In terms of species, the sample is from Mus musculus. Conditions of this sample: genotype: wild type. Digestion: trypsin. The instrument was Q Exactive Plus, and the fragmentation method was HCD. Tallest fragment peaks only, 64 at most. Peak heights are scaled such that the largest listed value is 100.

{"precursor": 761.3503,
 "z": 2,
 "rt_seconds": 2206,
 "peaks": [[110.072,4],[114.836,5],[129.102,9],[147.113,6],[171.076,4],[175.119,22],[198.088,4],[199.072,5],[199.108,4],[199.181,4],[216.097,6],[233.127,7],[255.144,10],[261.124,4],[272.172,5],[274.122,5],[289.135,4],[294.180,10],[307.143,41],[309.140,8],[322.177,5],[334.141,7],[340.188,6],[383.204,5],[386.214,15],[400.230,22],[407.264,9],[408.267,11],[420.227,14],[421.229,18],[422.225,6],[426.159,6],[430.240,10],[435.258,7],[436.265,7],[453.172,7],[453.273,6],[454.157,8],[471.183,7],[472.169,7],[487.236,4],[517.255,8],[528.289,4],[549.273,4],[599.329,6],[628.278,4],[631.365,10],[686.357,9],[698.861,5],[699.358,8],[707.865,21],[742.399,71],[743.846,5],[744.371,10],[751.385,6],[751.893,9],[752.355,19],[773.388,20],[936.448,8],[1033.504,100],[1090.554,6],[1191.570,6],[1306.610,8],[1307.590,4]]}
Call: QSDGTPYSSAQPQR
Assignment confidence: very high, 98%
Modified residues: none
Chemical formula: C62H96N20O25
Error: +0.3 ppm
Share of listed intensity explained: 35%
Cleavages seen: 10 of 13
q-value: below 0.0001
From protein: G protein-regulated inducer of neurite outgrowth 1 (Gprin1, Q3UNH4)
Protein's organism: Mus musculus
Neutral mass: 1520.686 Da
Residues whose order the peaks leave open: Q1-S2, G4-T5, P12-Q13
Peak identities: y9 = 1033.504; y1 = 175.119; y3 = 400.230; y7 = 773.388; y6 = 686.357; y8 = 936.448; y9++ = 517.255; y12 = 1306.610; b5-NH3 = 472.169; b5-H2O = 471.183; y11 = 1191.570; b2 = 216.097; y5 = 599.329; y3-NH3 = 383.204; b2-NH3 = 199.072; y4 = 528.289; b2-H2O = 198.088